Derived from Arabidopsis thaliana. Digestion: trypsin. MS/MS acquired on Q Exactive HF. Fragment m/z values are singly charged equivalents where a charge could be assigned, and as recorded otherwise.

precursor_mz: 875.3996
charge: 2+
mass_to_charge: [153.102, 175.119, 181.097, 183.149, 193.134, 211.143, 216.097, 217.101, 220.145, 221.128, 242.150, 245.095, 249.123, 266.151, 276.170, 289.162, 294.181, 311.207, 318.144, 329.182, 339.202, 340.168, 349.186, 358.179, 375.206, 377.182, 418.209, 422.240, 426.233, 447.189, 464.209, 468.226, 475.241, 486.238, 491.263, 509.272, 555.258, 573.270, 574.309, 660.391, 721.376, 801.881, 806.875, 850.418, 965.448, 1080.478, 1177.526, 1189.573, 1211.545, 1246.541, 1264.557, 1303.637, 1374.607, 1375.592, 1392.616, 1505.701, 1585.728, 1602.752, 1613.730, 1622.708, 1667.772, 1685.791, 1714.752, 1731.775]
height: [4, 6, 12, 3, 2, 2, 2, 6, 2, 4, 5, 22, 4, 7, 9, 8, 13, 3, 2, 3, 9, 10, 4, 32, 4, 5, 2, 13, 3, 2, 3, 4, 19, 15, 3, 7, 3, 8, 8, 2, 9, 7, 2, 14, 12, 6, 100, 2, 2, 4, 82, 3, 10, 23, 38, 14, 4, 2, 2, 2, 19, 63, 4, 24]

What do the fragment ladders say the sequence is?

The precursor sits at m/z 875.3996 with charge 2+, so the neutral mass is 1748.785 Da.

Starting from water plus a proton (19.018), the y series reads from the C-terminus:
y1 175.119: +156.101 = R
y2 289.162: +114.043 = N
y3 475.241: +186.079 = W
y4 574.309: +99.068 = V
y5 721.376: +147.067 = F
y6 850.418: +129.042 = E
y7 965.448: +115.030 = D
y8 1080.478: +115.030 = D
y9 1177.526: +97.048 = P
y10 1264.557: +87.031 = S
y11 1392.616: +128.059 = Q
y12 1505.701: +113.085 = L/I
y13 1602.752: +97.051 = P
Beyond the last y ion, up to the whole peptide (MH+): 147.04 = M(+15.99)

For the b series, read from the N-terminus and start from a proton (1.007):
b2 245.095: +244.088 = possibly D + E, or M(+15.99) + P
b3 358.179: +113.084 = L/I
b4 486.238: +128.059 = Q
b5 573.270: +87.032 = S

The matching sequence is M[+15.9949]PLQSPDDEFVWNR, which has a calculated mass of 1748.783 Da. Caveat: nothing in these steps tells L from I.

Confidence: very strong, 99%
Fragment matches: y1 at 175.119; b2-CH4SO at 181.097; int PL-CO at 183.149; int PL at 211.143; int QS at 216.097; a2 at 217.101; int LQ at 242.150; b2 at 245.095; y2 at 289.162; b3-CH4SO at 294.181; int LQS at 329.182; int PLQ at 339.202; b3-H2O at 340.168; b3 at 358.179; b4-CH4SO at 422.240; int PLQS at 426.233; b4-H2O at 468.226; y3 at 475.241; b4 at 486.238; b5-CH4SO at 509.272; b5-H2O at 555.258; b5 at 573.270; y4 at 574.309; y5 at 721.376; y13²⁺ at 801.881; y6 at 850.418; y7 at 965.448; y8 at 1080.478; y9 at 1177.526; y10-H2O at 1246.541; y10 at 1264.557; y11-H2O at 1374.607; y11-NH3 at 1375.592; y11 at 1392.616; y12 at 1505.701; y13-NH3 at 1585.728; y13 at 1602.752